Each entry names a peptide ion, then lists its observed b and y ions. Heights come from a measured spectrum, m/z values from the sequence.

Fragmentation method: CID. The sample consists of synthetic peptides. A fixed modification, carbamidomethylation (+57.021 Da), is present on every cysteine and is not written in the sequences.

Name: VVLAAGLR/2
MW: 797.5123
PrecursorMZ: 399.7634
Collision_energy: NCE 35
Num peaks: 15
175.119 3 y1
199.144 39 b2
288.203 3 y2
300.695 10 y6++
312.228 12 b3
345.224 15 y3
350.229 5 y7++
383.265 14 b4
416.262 17 y4
454.302 11 b5
487.299 23 y5
511.324 2 b6
600.383 100 y6
624.408 1 b7
699.451 1 y7

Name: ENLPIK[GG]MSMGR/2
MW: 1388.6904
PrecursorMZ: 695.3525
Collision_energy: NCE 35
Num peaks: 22
232.140 5 y2
244.093 8 b2
357.177 8 b3
363.181 5 y3
450.213 28 y4
454.230 3 b4
468.741 2 y7++
470.750 4 b7++
514.266 4 b8++
517.268 100 y8++
567.314 3 b5
573.810 37 y9++
581.253 31 y5
630.831 5 y10++
809.452 4 b6
823.391 24 y6
936.475 4 y7
940.492 5 b7
1027.524 2 b8
1033.528 59 y8
1146.612 5 y9
1158.565 3 b9

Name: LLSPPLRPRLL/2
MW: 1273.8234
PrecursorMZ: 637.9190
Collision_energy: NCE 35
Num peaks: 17
227.175 4 b2
314.207 3 b3
411.260 2 b4
481.319 30 y8++
498.340 15 y4
508.313 2 b5
515.830 32 b9++
524.835 47 y9++
572.372 35 b10++
581.377 100 y10++
621.397 3 b6
767.525 1 y6
777.498 6 b7
864.578 2 y7
961.631 4 y8
1030.652 2 b9
1048.663 4 y9